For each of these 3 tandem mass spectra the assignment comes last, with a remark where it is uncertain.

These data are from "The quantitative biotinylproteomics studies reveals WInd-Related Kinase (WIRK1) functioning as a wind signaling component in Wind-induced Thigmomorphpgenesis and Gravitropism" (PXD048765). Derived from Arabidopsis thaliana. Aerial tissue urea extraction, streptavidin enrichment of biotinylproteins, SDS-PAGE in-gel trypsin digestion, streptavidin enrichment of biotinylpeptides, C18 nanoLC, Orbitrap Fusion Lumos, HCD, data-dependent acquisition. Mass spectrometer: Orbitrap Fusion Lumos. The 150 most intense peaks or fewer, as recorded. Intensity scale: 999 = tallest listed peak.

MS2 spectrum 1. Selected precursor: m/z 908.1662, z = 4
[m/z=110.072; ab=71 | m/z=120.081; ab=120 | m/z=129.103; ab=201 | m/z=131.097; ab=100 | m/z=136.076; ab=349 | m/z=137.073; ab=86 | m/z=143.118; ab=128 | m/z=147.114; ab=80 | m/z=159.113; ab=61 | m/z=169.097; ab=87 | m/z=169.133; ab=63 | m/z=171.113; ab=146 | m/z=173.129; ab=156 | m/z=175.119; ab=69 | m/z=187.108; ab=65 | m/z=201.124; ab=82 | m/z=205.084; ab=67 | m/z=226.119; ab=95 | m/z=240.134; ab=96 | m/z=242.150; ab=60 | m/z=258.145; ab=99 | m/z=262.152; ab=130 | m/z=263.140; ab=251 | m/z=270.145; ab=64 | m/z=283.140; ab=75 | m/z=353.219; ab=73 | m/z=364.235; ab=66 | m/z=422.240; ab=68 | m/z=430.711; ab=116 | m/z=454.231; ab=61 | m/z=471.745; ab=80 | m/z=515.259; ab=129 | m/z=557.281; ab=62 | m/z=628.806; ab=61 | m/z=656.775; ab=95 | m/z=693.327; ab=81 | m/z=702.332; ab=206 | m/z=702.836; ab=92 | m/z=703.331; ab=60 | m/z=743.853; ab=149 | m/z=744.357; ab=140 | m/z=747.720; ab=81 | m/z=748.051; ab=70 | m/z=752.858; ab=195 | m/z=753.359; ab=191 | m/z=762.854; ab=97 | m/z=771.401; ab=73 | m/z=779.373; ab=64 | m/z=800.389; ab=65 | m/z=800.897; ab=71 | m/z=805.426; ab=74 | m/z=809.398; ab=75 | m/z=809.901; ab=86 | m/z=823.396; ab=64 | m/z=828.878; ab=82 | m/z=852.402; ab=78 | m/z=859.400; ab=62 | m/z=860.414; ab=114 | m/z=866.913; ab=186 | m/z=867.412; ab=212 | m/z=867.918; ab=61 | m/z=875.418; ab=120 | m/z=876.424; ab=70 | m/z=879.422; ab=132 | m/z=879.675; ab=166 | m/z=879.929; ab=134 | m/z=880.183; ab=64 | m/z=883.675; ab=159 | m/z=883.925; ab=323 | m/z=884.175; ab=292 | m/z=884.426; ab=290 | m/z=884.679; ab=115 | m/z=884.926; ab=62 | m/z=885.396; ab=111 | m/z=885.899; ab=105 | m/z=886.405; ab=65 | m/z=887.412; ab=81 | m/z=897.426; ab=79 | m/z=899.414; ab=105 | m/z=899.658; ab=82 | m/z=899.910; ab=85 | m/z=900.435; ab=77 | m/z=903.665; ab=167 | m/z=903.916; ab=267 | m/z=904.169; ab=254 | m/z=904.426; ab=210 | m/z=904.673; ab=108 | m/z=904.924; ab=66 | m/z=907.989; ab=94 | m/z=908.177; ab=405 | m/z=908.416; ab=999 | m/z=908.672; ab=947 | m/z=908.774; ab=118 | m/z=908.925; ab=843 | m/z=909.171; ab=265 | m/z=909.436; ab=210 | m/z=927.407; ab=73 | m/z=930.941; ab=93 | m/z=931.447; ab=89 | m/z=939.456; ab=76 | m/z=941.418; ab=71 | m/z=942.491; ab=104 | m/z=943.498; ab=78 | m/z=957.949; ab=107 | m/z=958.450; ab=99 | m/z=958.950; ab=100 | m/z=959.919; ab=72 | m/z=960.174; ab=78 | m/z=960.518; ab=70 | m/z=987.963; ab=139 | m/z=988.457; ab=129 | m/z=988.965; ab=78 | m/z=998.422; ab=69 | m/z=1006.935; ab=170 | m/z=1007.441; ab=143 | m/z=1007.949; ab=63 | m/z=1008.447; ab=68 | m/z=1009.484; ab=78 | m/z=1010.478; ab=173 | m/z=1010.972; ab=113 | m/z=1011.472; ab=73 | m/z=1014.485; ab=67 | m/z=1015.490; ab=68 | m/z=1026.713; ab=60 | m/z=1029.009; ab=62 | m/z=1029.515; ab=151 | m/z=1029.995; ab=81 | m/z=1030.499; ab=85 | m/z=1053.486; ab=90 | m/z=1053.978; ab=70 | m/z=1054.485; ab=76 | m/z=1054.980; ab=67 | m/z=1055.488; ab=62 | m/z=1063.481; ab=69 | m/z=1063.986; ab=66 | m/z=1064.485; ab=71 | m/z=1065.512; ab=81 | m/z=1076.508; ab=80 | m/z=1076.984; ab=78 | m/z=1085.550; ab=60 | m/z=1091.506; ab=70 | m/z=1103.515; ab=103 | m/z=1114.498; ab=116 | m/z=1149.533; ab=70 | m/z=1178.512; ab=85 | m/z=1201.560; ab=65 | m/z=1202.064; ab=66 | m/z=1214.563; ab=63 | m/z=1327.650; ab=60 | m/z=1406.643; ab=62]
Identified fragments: 110.072 = immonium H; 120.081 = immonium F; 143.118 = LG-CO internal; 159.113 = a2; 169.097 = b2-H2O; 171.113 = LG internal; 173.129 = IS-CO internal; 175.119 = y1; 187.108 = b2; 201.124 = IS internal; 262.152 = y2; 430.711 = y7²⁺; 471.745 = b8²⁺; 515.259 = b9²⁺; 628.806 = b12-H2O²⁺; 656.775 = y11²⁺; 693.327 = b13-H2O²⁺; 702.332 = b13²⁺; 702.836 = b13²⁺ isotope; 703.331 = b13²⁺ 2nd isotope; 743.853 = b14-H2O²⁺; 744.357 = b14-H2O²⁺ isotope; 752.858 = b14²⁺; 753.359 = b14²⁺ isotope; 762.854 = y13²⁺; 800.389 = b15-H2O²⁺; 800.897 = b15-H2O²⁺ isotope; 805.426 = b7; 809.398 = b15²⁺; 809.901 = b15²⁺ isotope; 860.414 = y7; 866.913 = b16²⁺; 867.412 = b16²⁺ isotope; 867.918 = b16²⁺ 2nd isotope; 883.675 = precursor-H3PO4⁴⁺; 883.925 = precursor-H3PO4⁴⁺ isotope; 884.175 = precursor-H3PO4⁴⁺ 2nd isotope; 884.426 = precursor-H3PO4⁴⁺ 3rd isotope; 885.396 = y15²⁺; 885.899 = y15²⁺ isotope; 886.405 = y31⁴⁺; 900.435 = y16-H3PO4²⁺; 903.665 = precursor-H2O⁴⁺; 903.916 = precursor-NH3⁴⁺; 904.169 = precursor-NH3⁴⁺ isotope; 904.426 = precursor-NH3⁴⁺ 2nd isotope; 904.673 = precursor-NH3⁴⁺ 3rd isotope; 908.177 = precursor⁴⁺; 908.416 = precursor⁴⁺ isotope; 908.672 = precursor⁴⁺ 2nd isotope; 908.925 = precursor⁴⁺ 3rd isotope; 930.941 = b17²⁺; 931.447 = b17²⁺ isotope; 942.491 = b8; 943.498 = b8 isotope; 957.949 = y17-H3PO4²⁺; 958.450 = y17-H3PO4²⁺ isotope; 958.950 = y17-H3PO4²⁺ 2nd isotope; 987.963 = b18²⁺; 988.457 = b18²⁺ isotope; 988.965 = b18²⁺ 2nd isotope; 998.422 = y17-NH3²⁺; 1006.935 = y17²⁺; 1007.441 = y17²⁺ isotope; 1007.949 = y17²⁺ 2nd isotope; 1008.447 = y17²⁺ 3rd isotope; 1014.485 = y18-H3PO4²⁺; 1029.515 = b9; 1053.486 = b19²⁺; 1053.978 = b19²⁺ isotope; 1054.485 = b19²⁺ 2nd isotope; 1054.980 = b19²⁺ 3rd isotope; 1063.481 = y18²⁺; 1063.986 = y18²⁺ isotope; 1064.485 = y18²⁺ 2nd isotope; 1201.560 = y22-H3PO4²⁺; 1202.064 = y22-H3PO4²⁺ isotope; 1214.563 = y11-H3PO4; 1327.650 = y12-H3PO4
First choice: SVFDRISHSTGSETLDQNMVLGEVS[+79.9663]PKDEESR, 99%
Explained intensity: 64%

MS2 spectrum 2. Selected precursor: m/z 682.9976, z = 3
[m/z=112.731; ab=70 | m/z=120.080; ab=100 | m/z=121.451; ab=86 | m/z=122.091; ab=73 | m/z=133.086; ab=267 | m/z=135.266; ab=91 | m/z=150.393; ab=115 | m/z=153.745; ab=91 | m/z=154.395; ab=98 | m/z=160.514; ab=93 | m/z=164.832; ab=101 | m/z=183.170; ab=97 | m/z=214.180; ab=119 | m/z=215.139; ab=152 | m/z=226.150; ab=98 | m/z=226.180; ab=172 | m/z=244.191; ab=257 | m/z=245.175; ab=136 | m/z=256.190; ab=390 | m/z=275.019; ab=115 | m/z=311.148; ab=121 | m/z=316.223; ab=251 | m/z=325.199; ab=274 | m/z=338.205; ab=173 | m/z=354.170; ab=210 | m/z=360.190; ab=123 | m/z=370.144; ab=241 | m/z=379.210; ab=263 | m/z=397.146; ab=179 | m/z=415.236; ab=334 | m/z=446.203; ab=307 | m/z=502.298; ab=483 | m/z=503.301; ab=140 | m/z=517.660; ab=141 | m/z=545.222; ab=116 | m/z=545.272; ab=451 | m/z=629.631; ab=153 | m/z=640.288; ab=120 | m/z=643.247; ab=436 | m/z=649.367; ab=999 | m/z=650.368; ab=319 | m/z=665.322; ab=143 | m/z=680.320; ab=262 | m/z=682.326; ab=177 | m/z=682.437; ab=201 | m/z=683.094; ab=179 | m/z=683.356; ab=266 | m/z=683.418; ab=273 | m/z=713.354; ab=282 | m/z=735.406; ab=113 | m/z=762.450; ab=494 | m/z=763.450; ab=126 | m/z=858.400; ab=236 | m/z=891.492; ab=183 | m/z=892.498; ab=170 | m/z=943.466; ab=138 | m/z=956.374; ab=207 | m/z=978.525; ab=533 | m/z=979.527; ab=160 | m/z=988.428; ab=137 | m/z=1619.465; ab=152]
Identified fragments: no ion series assigned
First choice: none found

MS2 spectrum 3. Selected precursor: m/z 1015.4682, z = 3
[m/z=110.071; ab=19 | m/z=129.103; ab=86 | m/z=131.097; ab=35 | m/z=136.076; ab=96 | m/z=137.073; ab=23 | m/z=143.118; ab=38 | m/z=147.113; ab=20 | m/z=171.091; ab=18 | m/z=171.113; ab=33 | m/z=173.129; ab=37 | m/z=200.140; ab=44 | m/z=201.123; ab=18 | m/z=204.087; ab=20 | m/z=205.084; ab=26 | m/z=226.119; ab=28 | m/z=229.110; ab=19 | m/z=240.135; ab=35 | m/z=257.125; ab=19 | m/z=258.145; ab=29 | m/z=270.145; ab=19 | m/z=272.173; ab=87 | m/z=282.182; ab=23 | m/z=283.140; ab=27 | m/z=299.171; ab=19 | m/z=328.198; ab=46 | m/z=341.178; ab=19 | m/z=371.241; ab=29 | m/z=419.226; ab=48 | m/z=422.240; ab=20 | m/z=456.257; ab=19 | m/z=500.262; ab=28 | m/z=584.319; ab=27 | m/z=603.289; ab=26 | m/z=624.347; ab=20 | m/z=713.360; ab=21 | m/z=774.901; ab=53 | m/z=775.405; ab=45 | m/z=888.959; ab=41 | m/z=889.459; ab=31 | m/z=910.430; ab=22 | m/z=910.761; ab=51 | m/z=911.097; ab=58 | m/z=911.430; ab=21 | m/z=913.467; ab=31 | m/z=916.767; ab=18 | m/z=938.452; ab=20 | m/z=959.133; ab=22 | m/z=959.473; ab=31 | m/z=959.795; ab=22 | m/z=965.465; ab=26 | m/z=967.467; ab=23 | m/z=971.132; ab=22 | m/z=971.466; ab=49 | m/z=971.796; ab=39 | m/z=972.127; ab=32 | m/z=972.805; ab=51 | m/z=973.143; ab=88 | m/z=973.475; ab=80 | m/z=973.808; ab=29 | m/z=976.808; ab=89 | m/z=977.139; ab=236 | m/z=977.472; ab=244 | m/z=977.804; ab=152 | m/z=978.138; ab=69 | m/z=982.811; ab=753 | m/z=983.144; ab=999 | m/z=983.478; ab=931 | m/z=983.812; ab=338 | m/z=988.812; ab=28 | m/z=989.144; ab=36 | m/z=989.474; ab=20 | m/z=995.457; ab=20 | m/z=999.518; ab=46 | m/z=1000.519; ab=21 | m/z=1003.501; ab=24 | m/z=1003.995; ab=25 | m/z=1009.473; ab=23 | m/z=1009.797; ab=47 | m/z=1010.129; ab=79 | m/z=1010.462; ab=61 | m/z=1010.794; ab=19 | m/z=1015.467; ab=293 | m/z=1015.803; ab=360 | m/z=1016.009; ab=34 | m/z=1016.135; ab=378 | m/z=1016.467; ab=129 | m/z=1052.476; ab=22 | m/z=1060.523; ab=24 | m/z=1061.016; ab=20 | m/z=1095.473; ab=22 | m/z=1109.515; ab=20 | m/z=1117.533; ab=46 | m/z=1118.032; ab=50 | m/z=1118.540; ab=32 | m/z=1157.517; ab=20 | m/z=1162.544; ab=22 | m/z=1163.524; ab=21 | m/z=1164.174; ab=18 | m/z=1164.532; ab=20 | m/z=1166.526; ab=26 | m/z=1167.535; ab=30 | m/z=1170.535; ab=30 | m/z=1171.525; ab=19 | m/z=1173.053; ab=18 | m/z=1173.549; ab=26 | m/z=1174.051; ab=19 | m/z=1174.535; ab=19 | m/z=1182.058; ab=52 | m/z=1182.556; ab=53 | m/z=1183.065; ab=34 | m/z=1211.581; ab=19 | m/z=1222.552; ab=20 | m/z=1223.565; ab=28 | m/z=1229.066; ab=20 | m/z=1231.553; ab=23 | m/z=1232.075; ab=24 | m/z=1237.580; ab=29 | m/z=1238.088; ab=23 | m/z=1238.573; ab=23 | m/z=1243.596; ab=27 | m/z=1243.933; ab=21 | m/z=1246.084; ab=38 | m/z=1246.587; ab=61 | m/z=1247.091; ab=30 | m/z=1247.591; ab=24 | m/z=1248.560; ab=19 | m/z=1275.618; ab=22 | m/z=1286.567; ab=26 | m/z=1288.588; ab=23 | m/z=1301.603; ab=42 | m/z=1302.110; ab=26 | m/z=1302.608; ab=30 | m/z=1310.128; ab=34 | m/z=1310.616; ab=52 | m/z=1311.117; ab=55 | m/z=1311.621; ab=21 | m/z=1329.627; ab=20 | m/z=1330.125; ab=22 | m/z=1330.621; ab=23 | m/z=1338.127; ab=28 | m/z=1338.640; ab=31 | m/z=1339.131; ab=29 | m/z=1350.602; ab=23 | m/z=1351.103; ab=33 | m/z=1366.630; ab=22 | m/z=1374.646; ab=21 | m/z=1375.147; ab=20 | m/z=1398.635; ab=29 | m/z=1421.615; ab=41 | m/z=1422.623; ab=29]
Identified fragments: 200.140 = b2; 257.125 = QQ internal; 272.173 = y2; 328.198 = b3; 371.241 = y3; 456.257 = b4; 584.319 = b5; 624.347 = y6-H3PO4; 713.360 = b6; 774.901 = y14-H3PO4²⁺; 775.405 = y14-H3PO4²⁺ isotope; 888.959 = y16-H3PO4²⁺; 889.459 = y16-H3PO4²⁺ isotope; 965.465 = y8; 982.811 = precursor-H3PO4³⁺; 983.144 = precursor-H3PO4³⁺ isotope; 983.478 = precursor-H3PO4³⁺ 2nd isotope; 983.812 = precursor-H3PO4³⁺ 3rd isotope; 995.457 = y17²⁺; 1003.501 = y18-H3PO4²⁺; 1003.995 = y18-H3PO4²⁺ isotope; 1009.473 = precursor-H2O³⁺; 1009.797 = precursor-NH3³⁺; 1010.129 = precursor-NH3³⁺ isotope; 1010.462 = precursor-NH3³⁺ 2nd isotope; 1010.794 = precursor-NH3³⁺ 3rd isotope; 1015.467 = precursor³⁺; 1015.803 = precursor³⁺ isotope; 1016.135 = precursor³⁺ 2nd isotope; 1016.467 = precursor³⁺ 3rd isotope; 1052.476 = y18²⁺; 1060.523 = y19-H3PO4²⁺; 1061.016 = y19-H3PO4²⁺ isotope; 1109.515 = y19²⁺; 1117.533 = y20-H3PO4²⁺; 1118.032 = y20-H3PO4²⁺ isotope; 1118.540 = y20-H3PO4²⁺ 2nd isotope; 1157.517 = y20-H2O²⁺; 1166.526 = y20²⁺; 1170.535 = b10; 1171.525 = b10 isotope; 1182.058 = y21-H3PO4²⁺; 1182.556 = y21-H3PO4²⁺ isotope; 1183.065 = y21-H3PO4²⁺ 2nd isotope; 1222.552 = y21-NH3²⁺; 1246.084 = y22-H3PO4²⁺; 1246.587 = y22-H3PO4²⁺ isotope; 1247.091 = y22-H3PO4²⁺ 2nd isotope; 1247.591 = y22-H3PO4²⁺ 3rd isotope; 1248.560 = y11-NH3; 1286.567 = y22-NH3²⁺; 1288.588 = b23-H3PO4²⁺; 1310.128 = y23-H3PO4²⁺; 1310.616 = y23-H3PO4²⁺ isotope; 1311.117 = y23-H3PO4²⁺ 2nd isotope; 1311.621 = y23-H3PO4²⁺ 3rd isotope; 1338.127 = b24-H3PO4²⁺; 1338.640 = b24-H3PO4²⁺ isotope; 1339.131 = b24-H3PO4²⁺ 2nd isotope; 1350.602 = y23-NH3²⁺; 1351.103 = y23-NH3²⁺ isotope; 1398.635 = b12
First choice: AKQQQENNNDLDSFFNSVSRPSS[+79.9663]VPR, 65%; or AKQQQENNNDLDSFFNSVSRPS[+79.9663]SVPR, 20%; or AKQQQENNNDLDSFFNSVS[+79.9663]RPSSVPR, 10%
These differ only in where the modification sits.